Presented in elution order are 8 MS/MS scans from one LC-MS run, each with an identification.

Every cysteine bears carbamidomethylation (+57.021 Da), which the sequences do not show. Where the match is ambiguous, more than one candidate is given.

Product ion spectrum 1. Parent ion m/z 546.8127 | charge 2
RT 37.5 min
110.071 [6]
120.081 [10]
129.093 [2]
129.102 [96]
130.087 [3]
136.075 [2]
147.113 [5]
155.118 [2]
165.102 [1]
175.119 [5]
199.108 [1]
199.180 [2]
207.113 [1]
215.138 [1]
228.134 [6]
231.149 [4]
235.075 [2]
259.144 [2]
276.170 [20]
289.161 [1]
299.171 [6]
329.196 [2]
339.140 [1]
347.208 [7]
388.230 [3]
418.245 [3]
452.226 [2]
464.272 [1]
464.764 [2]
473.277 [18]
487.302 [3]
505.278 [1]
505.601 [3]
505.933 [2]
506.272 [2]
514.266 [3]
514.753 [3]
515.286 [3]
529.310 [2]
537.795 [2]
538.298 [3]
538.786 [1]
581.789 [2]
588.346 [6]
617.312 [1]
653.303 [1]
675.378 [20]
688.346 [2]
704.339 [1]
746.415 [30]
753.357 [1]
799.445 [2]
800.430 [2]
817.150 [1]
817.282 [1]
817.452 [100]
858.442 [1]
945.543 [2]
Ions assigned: y1+ +R = 175.119 | y2+ +N = 289.161 | y3+ +V = 388.230 | y4+ +V = 487.302 | y5+ +T = 588.346 | y6+ +S = 675.378 | y7+ +A = 746.415 | y8+ +A = 817.452 | y9+ +K = 945.543 | y9++ = 473.277 | b2+ +FK = 276.170 | b3+ +A = 347.208 | b4+ +A = 418.245 | b5+ +S = 505.278 | y8-H2O+ = 799.445 | y8-NH3+ = 800.430 | y9-H2O++ = 464.272 | y9-NH3++ = 464.764 | b2-NH3+ = 259.144 | b3-H2O+ = 329.196 | prec-NH3++ = 538.298 | imm(F) = 120.081
Sequences that fit: {"FKAASTVVNR": "99%"}
PTMs: none; Precursor mass error: +1.9 ppm

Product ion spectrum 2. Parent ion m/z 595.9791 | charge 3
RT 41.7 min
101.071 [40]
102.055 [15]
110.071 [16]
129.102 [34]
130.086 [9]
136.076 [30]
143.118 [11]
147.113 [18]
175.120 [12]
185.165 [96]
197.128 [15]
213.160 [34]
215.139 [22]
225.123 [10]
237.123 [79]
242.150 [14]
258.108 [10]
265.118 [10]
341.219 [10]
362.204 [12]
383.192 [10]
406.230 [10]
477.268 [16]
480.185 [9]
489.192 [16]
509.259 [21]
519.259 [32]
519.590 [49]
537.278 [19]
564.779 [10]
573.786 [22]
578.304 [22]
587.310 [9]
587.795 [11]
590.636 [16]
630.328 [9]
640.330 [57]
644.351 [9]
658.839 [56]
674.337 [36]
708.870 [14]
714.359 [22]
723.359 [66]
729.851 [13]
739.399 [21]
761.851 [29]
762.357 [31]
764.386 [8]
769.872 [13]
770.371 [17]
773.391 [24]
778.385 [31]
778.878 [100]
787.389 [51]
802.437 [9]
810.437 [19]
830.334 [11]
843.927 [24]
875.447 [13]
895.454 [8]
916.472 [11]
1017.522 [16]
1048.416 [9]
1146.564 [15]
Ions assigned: y1+ +R = 175.120 | y4+ +NFT = 537.278 | y5+ +H = 674.337 | y6+ +K = 802.437 | y7+ +N = 916.472 | y8+ +T = 1017.522 | y8++ = 509.259 | y9+ +E = 1146.564 | y9++ = 573.786 | y10++ +I = 630.328 | y11++ +G = 658.839 | y12++ +E = 723.359 | y13++ +Q = 787.389 | y14++ +L = 843.927 | b2+ +VL = 213.160 | b3+ +Q = 341.219 | y9-H2O++ = 564.779 | y12-H2O++ = 714.359 | y13-H2O++ = 778.385 | y13-NH3++ = 778.878 | a2+ = 185.165 | int(LQ) = 242.150 | int(QE) = 258.108 | imm(Q) = 101.071 | imm(E) = 102.055 | imm(H) = 110.071
Sequences that fit: {"VLQEGIETNKHNFTR": "99%"}
PTMs: none; Precursor mass error: -0.8 ppm
Another precursor seems to contribute: TYGGHGEQM[Oxidation]AVYASTAK (3+, m/z 596.27): y1+ = 147.113 | b2+ = 265.118 | y4+ = 406.230 | y5+ = 477.268 | y6+ = 640.330 | y7+ = 739.399 | y8+ = 810.437 | b10+ = 1048.416

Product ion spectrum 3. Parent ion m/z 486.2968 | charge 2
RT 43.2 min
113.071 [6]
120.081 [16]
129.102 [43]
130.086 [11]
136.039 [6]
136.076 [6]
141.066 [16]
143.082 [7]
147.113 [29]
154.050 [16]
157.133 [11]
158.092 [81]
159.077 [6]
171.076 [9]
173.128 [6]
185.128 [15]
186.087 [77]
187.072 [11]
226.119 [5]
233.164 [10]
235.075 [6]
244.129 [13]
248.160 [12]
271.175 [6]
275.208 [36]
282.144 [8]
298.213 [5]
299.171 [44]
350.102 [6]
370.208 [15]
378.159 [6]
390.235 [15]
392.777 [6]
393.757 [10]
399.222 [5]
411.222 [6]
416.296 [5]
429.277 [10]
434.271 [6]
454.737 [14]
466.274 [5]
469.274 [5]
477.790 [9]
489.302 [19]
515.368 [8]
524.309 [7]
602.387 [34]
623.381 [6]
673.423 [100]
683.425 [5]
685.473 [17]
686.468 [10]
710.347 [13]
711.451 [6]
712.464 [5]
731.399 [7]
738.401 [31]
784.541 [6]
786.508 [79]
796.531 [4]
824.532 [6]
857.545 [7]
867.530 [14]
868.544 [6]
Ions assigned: y1+ +K = 147.113 | y2+ +K = 275.208 | y3+ +D = 390.235 | y4+ +V = 489.302 | y5+ +L = 602.387 | y6+ +A = 673.423 | y7+ +L = 786.508 | y7++ = 393.757 | y8+ +A = 857.545 | y8++ = 429.277 | b2+ +NA = 186.087 | b3+ +L = 299.171 | b4+ +A = 370.208 | y1-H2O+ = 129.102 | y1-NH3+ = 130.086 | b3-NH3+ = 282.144 | a2+ = 158.092 | a3+ = 271.175 | int(AL-CO) = 157.133 | int(AL) = 185.128 | int(DK) = 244.129 | int(LAL) = 298.213 | int(ALVD) = 399.222
Sequences that fit: {"NALALVDKK": "99%"}
PTMs: none; Precursor mass error: -2.1 ppm
Another precursor seems to contribute: SM[Oxidation]DVYITK (2+, m/z 486.74): b2+ = 235.075 | y2+ = 248.160 | b3+ = 350.102 | y4+ = 524.309 | y5+ = 623.381 | y6+ = 738.401

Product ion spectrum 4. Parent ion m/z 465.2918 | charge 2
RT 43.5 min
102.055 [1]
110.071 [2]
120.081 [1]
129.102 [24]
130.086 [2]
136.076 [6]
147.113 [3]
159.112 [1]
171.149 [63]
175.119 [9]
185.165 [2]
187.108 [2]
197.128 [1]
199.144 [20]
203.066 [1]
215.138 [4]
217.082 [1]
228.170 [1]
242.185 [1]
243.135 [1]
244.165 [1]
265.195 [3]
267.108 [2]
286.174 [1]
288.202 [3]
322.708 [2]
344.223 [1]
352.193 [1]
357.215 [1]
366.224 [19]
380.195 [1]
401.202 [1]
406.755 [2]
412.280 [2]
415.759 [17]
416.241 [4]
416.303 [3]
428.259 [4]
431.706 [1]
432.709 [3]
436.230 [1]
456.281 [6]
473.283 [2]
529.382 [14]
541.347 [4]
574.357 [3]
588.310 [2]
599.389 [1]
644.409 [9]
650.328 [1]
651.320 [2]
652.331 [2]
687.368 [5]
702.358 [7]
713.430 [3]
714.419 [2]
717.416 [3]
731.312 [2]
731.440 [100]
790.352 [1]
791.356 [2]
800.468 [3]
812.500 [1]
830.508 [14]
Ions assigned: y1+ +R = 175.119 | y2+ +L = 288.202 | y4+ +LK = 529.382 | y4++ = 265.195 | y5+ +D = 644.409 | y5++ = 322.708 | y6+ +S = 731.440 | y6++ = 366.224 | y7+ +V = 830.508 | y7++ = 415.759 | b2+ +VV = 199.144 | b3+ +S = 286.174 | b4+ +D = 401.202 | y6-H2O+ = 713.430 | y6-NH3+ = 714.419 | y6-H2O++ = 357.215 | y7-H2O+ = 812.500 | y7-H2O++ = 406.755 | a2+ = 171.149 | int(VS-CO) = 159.112 | int(VS) = 187.108 | int(SD) = 203.066 | int(LK) = 242.185
Sequences that fit: {"VVSDLKLR": "99%"}
PTMs: none; Precursor mass error: -1.6 ppm

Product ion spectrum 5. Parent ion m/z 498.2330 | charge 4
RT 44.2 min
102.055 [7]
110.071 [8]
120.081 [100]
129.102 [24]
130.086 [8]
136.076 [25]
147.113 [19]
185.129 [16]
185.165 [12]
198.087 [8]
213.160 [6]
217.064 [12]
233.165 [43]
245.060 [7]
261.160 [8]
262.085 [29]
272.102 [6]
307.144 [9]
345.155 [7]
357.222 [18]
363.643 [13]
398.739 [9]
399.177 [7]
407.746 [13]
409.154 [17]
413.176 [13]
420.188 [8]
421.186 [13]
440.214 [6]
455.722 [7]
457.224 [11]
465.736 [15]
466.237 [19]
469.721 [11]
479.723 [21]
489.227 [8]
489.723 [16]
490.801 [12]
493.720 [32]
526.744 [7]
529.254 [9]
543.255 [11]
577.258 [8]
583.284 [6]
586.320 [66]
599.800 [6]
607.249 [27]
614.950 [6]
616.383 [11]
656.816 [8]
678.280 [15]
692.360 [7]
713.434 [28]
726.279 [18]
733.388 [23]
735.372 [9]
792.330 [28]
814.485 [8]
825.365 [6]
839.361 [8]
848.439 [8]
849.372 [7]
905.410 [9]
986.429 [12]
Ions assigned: y1+ +K = 147.113 | y2+ +C = 307.144 | y3+ +N = 421.186 | y5+ +GE = 607.249 | y6+ +A = 678.280 | y7+ +N = 792.330 | y8+ +I = 905.410 | y15+++ = 577.258 | y16+++ +I = 614.950 | b2+ +FI = 261.160 | b7+ = 849.372 | b8+ +H = 986.429 | b8++ = 493.720 | b9++ +V = 543.255 | b10++ +I = 599.800 | b11++ +N = 656.816 | y1-H2O+ = 129.102 | y1-NH3+ = 130.086 | a2+ = 233.165 | imm(E) = 102.055 | imm(H) = 110.071 | imm(F) = 120.081
Sequences that fit: {"FIDDSRDHVINAGENCK": "99%"}
PTMs: only the fixed ones; Precursor mass error: +0.9 ppm

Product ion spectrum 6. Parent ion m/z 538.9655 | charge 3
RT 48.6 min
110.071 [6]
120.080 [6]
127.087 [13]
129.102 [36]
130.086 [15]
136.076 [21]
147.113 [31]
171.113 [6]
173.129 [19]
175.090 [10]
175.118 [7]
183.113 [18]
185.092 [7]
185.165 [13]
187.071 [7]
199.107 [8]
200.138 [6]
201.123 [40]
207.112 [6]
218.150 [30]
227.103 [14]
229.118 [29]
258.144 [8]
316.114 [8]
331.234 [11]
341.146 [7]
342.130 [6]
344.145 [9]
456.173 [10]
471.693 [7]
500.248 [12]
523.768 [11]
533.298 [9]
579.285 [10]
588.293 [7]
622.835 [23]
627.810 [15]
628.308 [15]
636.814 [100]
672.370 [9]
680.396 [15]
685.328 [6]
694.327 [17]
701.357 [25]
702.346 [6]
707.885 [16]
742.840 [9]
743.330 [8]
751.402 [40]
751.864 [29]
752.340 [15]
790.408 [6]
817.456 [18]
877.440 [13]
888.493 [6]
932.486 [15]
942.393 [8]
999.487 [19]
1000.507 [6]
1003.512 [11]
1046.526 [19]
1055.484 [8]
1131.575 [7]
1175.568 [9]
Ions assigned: y1+ +R = 175.118 | y7+ = 817.456 | y8+ +A = 888.493 | y9+ +D = 1003.512 | y10+ +Q = 1131.575 | y11++ +L = 622.835 | y12++ +V = 672.370 | y13++ +A = 707.885 | y14++ +S = 751.402 | b2+ +IS = 201.123 | b2-H2O+ = 183.113 | a2+ = 173.129 | prec-NH3+++ = 533.298 | int(SAV) = 258.144
Sequences that fit: {"ISAVLQDADKQAVTR": "99%"}
PTMs: none; Precursor mass error: +0.6 ppm

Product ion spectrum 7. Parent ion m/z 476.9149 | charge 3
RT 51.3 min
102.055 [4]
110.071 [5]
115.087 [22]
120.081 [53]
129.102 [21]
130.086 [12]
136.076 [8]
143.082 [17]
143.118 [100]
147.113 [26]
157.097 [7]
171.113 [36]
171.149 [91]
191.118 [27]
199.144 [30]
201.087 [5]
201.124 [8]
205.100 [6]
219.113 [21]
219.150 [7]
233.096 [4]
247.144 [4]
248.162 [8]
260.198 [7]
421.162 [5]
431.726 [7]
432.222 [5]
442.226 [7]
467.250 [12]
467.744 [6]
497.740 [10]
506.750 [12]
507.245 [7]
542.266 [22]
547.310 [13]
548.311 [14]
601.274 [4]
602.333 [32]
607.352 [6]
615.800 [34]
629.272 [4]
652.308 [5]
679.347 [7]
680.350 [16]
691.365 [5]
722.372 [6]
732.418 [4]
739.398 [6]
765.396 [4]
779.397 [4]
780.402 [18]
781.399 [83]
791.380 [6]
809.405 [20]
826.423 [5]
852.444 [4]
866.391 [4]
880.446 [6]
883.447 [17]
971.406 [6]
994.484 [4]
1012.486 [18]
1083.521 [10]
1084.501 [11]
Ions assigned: y1+ +K = 147.113 | y2+ +L = 260.198 | y5+ +PNM = 602.333 | y6+ +H = 739.398 | y7+ +S = 826.423 | y8+ +G = 883.447 | y8++ = 442.226 | y9+ +E = 1012.486 | y9++ = 506.750 | y10+ +A = 1083.521 | y10++ = 542.266 | y11++ +F = 615.800 | b2+ +VV = 199.144 | y1-H2O+ = 129.102 | y1-NH3+ = 130.086 | y6-NH3+ = 722.372 | y9-H2O+ = 994.484 | y9-H2O++ = 497.740 | a2+ = 171.149 | int(FA-CO) = 191.118 | int(AE) = 201.087 | int(FA) = 219.113 | int(VF-CO) = 219.150 | int(VF) = 247.144 | imm(E) = 102.055 | imm(H) = 110.071 | imm(F) = 120.081
Sequences that fit: {"VVFAEGSHPNMLK": "99%"}
PTMs: none; Precursor mass error: -0.2 ppm

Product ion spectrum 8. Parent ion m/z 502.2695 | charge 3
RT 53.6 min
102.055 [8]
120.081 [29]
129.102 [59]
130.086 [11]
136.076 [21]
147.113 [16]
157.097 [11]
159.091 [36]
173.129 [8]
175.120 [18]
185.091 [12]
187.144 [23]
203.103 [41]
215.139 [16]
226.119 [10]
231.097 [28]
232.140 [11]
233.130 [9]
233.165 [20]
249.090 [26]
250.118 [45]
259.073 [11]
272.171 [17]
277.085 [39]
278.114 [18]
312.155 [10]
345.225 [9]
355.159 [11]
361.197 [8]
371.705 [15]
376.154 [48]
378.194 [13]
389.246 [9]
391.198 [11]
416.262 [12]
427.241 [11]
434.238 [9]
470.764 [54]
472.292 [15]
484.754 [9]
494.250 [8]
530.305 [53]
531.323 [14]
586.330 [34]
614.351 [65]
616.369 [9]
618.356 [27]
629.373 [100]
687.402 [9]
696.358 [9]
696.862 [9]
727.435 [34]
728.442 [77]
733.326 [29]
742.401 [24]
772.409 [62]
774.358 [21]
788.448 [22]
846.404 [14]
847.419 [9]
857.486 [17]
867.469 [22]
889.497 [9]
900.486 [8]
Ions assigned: y1+ +K = 147.113 | y3+ +NK = 389.246 | y5+ +AA = 531.323 | y6+ +S = 618.356 | y12++ = 696.358 | b6+ = 774.358 | y1-H2O+ = 129.102 | y1-NH3+ = 130.086 | a2+ = 233.165 | imm(F) = 120.081 | y12++ iso1 = 696.862
Sequences that fit: {"LFDHFNISAANKK": "90%"}
PTMs: none; Precursor mass error: +2.2 ppm
Another precursor seems to contribute: M[Oxidation]EVVNALGR (2+, m/z 502.76): y1+ = 175.120 | y2+ = 232.140 | b2+ = 277.085 | y3+ = 345.225 | b3+ = 376.154 | y4+ = 416.262 | y5+ = 530.305 | y6+ = 629.373 | y7+ = 728.442 | y8+ = 857.486

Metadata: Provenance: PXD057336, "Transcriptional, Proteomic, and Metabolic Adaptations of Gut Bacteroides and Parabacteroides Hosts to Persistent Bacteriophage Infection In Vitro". The digest was prepared with trypsin. Instrument and fragmentation method: Orbitrap Exploris 480, HCD.